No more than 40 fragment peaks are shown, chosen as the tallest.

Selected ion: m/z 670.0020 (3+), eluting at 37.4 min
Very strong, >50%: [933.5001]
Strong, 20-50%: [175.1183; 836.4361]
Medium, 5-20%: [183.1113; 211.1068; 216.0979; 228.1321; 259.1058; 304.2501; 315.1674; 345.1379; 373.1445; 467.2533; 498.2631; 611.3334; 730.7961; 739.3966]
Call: LNSQEIQFDPPQIHWR (high)
Formula: C91H134N26O26; Calculated mass: 2006.9963 Da; Share of listed intensity explained: 85%; Protein match: Neprilysin (A0A646QID6); Order not fixed by the main ion series: L1-N2, Q4-D9, H14-W15
Peak labels:
y7 933.5001
y6 836.4361
y1 175.1183
b2 228.1321
b2-17 211.1068
int SQE 345.1379
y7^2+ 467.2533
int SQ 216.0979
b3 315.1674
y5 739.3966
y3 498.2631
y4 611.3334

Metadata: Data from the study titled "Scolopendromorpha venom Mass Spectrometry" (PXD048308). About 5 ug whole venom digested with an all-in-one trypsin kit, spiked with digested E. coli standard proteins; nanoLC C18 60 min gradient, Q Exactive HF data-dependent top-20 HCD, positive mode. Sample details: organism: Hemiscolopendra marginata; material: whole venom; extract: tryptic digest with spiked E. coli protein standards. Proteins were proteolysed with trypsin. Acquisition was done on Q Exactive HF.